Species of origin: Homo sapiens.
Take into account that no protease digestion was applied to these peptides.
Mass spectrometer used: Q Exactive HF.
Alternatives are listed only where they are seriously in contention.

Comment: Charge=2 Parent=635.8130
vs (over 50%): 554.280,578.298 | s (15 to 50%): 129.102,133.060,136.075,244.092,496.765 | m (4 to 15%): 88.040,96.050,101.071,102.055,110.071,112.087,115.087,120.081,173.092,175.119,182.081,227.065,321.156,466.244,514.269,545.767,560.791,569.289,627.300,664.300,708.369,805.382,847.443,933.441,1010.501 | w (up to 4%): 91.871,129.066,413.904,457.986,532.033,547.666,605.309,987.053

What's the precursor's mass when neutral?
1269.611 Da, obtained as 2 × (m/z − 1.00728).

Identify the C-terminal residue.
Tyrosine (Y)

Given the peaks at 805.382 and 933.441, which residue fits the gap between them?
The residue mass of glutamine (Q) is 128.059, which matches the gap of 128.059.

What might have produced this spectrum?
DQYRELQRY
Confidence: 99%

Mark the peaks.
ion	m/z
a_1	88.04
immonium Q	101.07
immonium E	102.06
immonium R-NH3	112.09
immonium Y	136.08
y_1	182.08
b_2-NH3	227.07
b_2	244.09
y_2-NH3	321.16
y_3	466.24
y_7(2+)	514.27
y_8-H2O(2+)	569.29
y_8(2+)	578.30
precursor-NH3(2+)	627.30
y_5	708.37
b_6	805.38
y_6-NH3	847.44
b_7	933.44
y_7-NH3	1010.50

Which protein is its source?
N-acetylneuraminate-9-phosphate synthase (NANS, Q9NR45), residues 93 to 101.

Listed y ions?
y1, y3, y5, y7 and y8.

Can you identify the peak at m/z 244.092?
You are looking at b_2 at m/z 244.092, which corresponds to the first 2 residues (DQ), charge 1+.

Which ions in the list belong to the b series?
b2, b6 and b7.